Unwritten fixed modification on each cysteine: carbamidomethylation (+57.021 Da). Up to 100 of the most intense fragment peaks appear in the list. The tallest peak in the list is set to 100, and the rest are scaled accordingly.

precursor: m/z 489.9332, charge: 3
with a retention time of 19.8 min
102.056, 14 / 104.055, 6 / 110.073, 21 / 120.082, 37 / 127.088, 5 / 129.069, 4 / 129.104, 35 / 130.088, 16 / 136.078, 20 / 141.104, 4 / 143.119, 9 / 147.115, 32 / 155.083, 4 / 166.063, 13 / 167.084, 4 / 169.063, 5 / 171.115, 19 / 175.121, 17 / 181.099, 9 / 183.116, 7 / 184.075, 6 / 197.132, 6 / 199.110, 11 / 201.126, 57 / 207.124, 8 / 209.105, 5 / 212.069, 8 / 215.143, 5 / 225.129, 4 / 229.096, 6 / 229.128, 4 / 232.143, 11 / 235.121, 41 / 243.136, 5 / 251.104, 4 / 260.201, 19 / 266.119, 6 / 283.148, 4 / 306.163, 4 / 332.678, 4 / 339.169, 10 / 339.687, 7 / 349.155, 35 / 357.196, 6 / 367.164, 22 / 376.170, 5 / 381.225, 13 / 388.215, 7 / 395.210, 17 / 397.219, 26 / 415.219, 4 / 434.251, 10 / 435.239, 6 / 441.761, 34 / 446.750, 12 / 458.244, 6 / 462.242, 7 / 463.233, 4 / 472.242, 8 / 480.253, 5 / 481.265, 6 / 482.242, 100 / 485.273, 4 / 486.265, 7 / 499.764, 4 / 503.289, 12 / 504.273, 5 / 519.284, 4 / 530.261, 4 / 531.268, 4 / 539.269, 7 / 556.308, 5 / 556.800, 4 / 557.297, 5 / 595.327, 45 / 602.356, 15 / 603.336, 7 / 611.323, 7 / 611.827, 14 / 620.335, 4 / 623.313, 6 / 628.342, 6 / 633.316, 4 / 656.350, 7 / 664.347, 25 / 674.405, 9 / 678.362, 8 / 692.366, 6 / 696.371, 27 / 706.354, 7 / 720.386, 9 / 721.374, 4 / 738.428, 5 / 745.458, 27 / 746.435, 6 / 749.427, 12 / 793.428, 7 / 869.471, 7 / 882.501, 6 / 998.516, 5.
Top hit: DLQLEMTQKPHK, probability 0.90
Mods: none
Monoisotopic mass: 1466.7551 Da
Intensity explained: 22%
Bonds covered: 7 of 11
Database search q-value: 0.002
Labelled peaks:
102.056 → immonium E
104.055 → immonium M
110.073 → immonium H
129.104 → y1-H2O
130.088 → y1-NH3
147.115 → y1
201.126 → a2
339.169 → b3-H2O
381.225 → y3
435.239 → y7^2
499.764 → y8^2
556.308 → y9^2
611.323 → y10-H2O^2
611.827 → y10-NH3^2
620.335 → y10^2
738.428 → y6
869.471 → y7
998.516 → y8

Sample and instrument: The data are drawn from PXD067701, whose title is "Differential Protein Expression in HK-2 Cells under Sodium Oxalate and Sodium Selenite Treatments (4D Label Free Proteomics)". Material from Homo sapiens was analysed. Sample conditions: strain: HK-2; material: cells; treatment: sodium oxalate. The proteins underwent trypsin digestion. Spectra were recorded on Q Exactive using HCD fragmentation.